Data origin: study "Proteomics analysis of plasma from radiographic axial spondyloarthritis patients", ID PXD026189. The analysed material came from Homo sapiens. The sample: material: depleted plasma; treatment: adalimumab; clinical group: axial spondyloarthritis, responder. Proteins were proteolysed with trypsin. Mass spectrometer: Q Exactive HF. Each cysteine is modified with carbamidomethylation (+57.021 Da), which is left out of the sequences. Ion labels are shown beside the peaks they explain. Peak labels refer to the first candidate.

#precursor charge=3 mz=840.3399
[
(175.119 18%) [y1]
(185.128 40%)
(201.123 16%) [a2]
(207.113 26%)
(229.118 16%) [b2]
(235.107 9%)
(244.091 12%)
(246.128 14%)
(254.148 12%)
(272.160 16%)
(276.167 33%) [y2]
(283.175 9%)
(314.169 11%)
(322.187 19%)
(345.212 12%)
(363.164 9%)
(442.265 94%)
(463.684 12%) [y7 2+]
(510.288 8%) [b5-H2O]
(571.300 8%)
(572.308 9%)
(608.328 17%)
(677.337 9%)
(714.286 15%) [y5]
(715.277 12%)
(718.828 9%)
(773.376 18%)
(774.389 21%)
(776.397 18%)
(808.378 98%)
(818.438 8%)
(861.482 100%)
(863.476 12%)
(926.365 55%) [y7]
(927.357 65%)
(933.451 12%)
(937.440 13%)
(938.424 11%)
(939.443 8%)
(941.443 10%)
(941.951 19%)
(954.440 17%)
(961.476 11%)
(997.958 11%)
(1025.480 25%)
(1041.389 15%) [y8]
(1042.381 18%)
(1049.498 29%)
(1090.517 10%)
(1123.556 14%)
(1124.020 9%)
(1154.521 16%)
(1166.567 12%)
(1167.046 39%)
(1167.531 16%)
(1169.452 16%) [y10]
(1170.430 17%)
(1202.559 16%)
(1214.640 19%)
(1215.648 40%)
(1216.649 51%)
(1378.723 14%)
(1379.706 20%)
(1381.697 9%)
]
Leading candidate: EVVSLTEACCAEGADPDCYDTR via the M+1 peak
Estimated confidence: 0.35
Not ruled out: another sequence or form, probability 0.65
Neutral mass: 2517.998 Da (M+1 peak)